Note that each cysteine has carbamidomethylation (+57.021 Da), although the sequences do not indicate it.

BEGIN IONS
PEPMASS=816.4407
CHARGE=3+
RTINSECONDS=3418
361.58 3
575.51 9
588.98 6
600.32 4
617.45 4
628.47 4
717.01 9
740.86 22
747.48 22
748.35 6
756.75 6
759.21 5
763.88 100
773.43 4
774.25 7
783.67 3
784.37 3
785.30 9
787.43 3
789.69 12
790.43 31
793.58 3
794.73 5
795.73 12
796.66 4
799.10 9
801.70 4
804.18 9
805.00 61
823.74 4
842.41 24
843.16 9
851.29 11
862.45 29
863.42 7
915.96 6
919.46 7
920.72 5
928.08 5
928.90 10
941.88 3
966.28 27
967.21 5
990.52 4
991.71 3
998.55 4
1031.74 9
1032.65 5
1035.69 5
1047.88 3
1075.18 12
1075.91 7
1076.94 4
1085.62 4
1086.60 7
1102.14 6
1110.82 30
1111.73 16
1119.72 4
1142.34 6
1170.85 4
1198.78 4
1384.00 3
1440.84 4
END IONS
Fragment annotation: no ion series assigned
Interpretation: not identified
Measured neutral mass: 2446.300 Da

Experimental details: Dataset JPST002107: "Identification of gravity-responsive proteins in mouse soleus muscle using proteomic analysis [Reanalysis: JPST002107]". Origin (species): Mus musculus. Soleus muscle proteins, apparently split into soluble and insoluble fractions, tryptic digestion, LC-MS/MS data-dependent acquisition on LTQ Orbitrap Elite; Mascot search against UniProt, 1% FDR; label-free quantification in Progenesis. The protein sample was treated with trypsin for digestion. The instrument was LTQ Orbitrap Elite. Fragment m/z values are accurate only to about 0.5.